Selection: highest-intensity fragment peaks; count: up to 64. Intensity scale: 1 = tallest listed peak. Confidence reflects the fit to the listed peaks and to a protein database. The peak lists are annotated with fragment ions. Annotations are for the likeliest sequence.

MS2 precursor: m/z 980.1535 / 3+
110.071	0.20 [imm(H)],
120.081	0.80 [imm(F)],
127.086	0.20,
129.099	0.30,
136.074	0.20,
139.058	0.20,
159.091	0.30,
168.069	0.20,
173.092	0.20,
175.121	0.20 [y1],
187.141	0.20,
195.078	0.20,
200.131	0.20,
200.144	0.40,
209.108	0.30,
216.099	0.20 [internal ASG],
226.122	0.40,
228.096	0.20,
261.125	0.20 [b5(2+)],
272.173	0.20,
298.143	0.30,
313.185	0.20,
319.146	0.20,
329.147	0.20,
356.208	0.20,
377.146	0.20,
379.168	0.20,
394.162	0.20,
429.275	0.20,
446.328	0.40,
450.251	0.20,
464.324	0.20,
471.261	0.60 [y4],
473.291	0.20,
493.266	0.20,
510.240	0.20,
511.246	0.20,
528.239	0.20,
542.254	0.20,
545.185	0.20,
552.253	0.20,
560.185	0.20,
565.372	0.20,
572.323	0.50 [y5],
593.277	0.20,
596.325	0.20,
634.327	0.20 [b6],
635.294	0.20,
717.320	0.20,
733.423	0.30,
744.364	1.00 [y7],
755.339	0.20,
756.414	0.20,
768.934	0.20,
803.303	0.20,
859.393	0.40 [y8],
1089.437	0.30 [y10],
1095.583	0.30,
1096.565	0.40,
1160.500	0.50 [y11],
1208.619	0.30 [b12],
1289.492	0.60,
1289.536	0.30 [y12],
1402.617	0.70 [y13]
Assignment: AHPNTLVASGFLTNLIEADDDGDTPAQR, highly likely, 90%
Chemical formula: C125H196N36O46; Calculated monoisotopic mass: 2937.4104 Da; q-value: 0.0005; Precursor neutral mass: 2937.439 Da; Order not fixed by the main ion series: A1-T5, V7-L12, T13-L15, G22-D23, P25-Q27

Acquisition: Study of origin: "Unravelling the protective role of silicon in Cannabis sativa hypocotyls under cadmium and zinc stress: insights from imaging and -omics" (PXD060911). In terms of species, the sample is from Cannabis sativa. Experimental condition: material: hypocotyl; treatment: cadmium + silicon. Protease used: trypsin. Which instrument and fragmentation? TripleTOF 6600 and CID.